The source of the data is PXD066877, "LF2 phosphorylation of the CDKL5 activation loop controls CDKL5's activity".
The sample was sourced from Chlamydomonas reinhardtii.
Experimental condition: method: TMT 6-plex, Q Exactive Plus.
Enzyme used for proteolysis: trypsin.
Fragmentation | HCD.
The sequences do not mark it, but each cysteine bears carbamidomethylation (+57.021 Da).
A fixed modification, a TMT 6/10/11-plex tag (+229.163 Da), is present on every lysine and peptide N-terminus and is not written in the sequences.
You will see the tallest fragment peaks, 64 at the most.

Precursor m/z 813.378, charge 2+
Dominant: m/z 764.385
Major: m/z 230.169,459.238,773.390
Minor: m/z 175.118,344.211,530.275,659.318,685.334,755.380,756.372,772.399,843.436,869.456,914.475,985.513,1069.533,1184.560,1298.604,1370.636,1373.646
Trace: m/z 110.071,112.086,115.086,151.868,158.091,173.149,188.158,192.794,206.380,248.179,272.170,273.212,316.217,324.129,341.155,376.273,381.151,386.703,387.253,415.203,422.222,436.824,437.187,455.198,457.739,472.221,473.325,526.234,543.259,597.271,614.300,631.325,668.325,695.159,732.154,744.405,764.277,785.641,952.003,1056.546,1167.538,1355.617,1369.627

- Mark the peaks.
  y1 +R = 175.118; b1 +N = 344.211; b2 +D = 459.238; b3 +A = 530.275; b4 +E = 659.318; b5 +L = 772.399; b6 +A = 843.436; b7 +A = 914.475; b8 +A = 985.513; b9 +A = 1056.546; y1-NH3 = 158.091; y4-H3PO4 = 415.203; y5-H3PO4 = 472.221; y6-H3PO4 = 543.259; y7-H3PO4 = 614.300; y8-H3PO4 = 685.334; y9-H3PO4 = 756.372; y10-H3PO4 = 869.456; y12-H3PO4 = 1069.533; y13-H3PO4 = 1184.560; b5-NH3 = 755.380; a1 = 316.217; a4 = 631.325; a5 = 744.405; prec-H3PO4++ = 764.385; R-NH3 immonium = 112.086; tag ion = 230.169

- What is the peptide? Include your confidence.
  NDAELAAAAGGNS(ph)R, 0.99